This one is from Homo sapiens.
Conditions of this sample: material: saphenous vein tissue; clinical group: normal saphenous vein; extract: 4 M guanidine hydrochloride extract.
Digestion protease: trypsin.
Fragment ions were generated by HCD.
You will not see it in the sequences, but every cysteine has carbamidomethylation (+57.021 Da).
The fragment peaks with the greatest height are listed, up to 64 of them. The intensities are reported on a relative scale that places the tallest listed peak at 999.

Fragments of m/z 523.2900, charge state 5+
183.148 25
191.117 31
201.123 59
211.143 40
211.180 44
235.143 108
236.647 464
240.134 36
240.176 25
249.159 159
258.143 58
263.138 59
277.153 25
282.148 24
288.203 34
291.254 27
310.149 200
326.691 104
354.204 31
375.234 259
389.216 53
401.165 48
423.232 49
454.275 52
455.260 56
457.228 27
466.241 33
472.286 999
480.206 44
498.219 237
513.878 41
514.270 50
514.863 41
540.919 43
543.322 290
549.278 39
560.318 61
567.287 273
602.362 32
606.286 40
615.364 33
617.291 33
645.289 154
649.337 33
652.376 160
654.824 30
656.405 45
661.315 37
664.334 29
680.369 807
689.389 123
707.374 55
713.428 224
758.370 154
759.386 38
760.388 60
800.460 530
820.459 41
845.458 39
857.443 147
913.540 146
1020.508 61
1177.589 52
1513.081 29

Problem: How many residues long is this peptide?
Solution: 25 residues.

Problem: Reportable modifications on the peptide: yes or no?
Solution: No modification to report.

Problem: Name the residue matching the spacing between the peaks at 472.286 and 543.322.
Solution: Peak-to-peak difference 71.036; matches alanine (A), residue mass 71.037.

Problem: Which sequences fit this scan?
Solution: TAHISGLPPSTDFIVYLSGLAPSIR (prob. 99%)

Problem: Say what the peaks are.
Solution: int(LP-CO) at 183.148; int(IS) at 201.123; int(LP) at 211.143; int(VY-CO) at 235.143; y4²⁺ at 236.647; int(ISG-H2O) at 240.134; int(YL-CO) at 249.159; int(ISG) at 258.143; int(VY) at 263.138; int(YL) at 277.153; y2 at 288.203; b3 at 310.149; y3 at 375.234; b8²⁺ at 389.216; int(PSTD) at 401.165; b4 at 423.232; y4-H2O at 454.275; y4-NH3 at 455.260; y4 at 472.286; int(PPSTD) at 498.219; y5 at 543.322; b6-H2O at 549.278; b6 at 567.287; int(PPSTDF) at 645.289; a7 at 652.376; y6 at 656.405; int(PSTDFI) at 661.315; b7 at 680.369; y7 at 713.428; y8 at 800.460; y9 at 913.540; b12 at 1177.589